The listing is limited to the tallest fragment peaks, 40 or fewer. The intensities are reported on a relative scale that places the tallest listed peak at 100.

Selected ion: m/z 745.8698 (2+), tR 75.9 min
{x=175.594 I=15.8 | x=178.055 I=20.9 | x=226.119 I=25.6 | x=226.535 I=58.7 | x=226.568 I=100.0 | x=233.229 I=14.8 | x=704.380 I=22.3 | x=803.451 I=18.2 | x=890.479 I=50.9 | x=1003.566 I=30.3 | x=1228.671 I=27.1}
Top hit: M(+15.99)DPQLSVWTEIR
How sure: fairly confident
Modified residues: oxidation on M1 | Precursor error: +1.0 ppm | Share of listed intensity explained: 39% | Backbone bonds with an ion: 5 of 11 | Organism: Fervidobacterium gondwanense | Precursor neutral mass: 1489.725 Da | Order not fixed by the main ion series: M1-D2, P3-Q4, W8-R12
Annotation: 704.380 (y5+); 803.451 (y6+); 890.479 (y7+); 1003.566 (y8+); 1228.671 (y10+)

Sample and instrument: The sample derives from Fervidobacterium gondwanense DSM 13020. Experimental condition: strain: DSM 13020; genome: CP126501. The digesting enzyme was trypsin. Acquisition instrument: Orbitrap Exploris 480.